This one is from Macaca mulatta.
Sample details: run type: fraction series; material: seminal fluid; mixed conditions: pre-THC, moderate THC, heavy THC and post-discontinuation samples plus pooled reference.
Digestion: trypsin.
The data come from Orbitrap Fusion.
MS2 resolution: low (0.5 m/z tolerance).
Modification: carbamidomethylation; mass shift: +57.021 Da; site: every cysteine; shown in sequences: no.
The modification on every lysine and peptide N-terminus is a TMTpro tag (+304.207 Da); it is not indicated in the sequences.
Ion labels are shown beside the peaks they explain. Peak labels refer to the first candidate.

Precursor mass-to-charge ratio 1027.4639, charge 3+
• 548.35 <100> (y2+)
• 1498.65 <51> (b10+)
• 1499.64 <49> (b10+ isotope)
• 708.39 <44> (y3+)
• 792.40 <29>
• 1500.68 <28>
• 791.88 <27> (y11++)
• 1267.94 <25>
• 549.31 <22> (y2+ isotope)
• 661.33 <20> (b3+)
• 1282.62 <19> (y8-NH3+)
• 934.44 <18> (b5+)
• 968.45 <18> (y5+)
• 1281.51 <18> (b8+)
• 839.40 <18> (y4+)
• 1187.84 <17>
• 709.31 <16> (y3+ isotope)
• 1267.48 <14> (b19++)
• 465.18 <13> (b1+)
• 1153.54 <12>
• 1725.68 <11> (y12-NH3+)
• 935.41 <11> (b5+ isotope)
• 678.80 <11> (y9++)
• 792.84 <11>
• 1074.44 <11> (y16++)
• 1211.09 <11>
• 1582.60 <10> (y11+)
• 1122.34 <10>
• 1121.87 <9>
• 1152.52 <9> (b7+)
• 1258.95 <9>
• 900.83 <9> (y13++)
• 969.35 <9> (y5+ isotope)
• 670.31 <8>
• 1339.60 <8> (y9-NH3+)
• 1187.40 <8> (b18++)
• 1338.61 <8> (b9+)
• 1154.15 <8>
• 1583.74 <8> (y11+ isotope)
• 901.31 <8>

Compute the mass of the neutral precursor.
3079.370 Da, i.e. (m/z − 1.00728) × 3.

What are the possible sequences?
CPVCLSMEGCPEGTTEEMCPK
Confidence: confident

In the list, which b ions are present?
b1, b3, b5, b7, b8, b9, b10, b18 and b19.